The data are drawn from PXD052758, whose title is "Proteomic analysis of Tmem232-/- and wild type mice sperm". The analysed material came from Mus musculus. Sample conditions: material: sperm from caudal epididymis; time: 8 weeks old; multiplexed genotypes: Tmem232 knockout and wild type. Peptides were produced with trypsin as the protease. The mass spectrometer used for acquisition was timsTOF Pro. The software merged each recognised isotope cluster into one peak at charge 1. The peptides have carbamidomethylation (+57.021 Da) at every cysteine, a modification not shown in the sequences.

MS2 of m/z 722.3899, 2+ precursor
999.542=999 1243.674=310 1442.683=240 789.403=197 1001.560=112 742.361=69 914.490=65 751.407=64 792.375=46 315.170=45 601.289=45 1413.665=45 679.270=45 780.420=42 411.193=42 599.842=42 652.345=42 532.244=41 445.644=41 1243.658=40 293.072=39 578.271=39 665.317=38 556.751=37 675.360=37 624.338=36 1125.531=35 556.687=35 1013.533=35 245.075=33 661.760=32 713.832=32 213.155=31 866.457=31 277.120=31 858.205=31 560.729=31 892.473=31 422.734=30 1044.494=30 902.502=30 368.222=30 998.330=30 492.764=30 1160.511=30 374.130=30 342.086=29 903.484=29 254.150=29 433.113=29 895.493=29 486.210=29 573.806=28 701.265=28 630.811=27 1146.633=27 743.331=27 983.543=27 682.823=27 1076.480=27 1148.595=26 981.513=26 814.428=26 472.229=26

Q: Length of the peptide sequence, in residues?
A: Residues: 12.

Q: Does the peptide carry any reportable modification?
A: No modification to report.

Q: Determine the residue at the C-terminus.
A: Arginine (R).

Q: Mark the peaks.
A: {"y5": 675.360, "y6 +N": 789.403, "y8 +PL": 999.542, "y9^2 +F": 573.806, "y10 +P": 1243.658, "b7-H2O": 751.407}

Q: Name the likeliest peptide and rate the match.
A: SLPFPLNCQLVR
ID confidence: 99%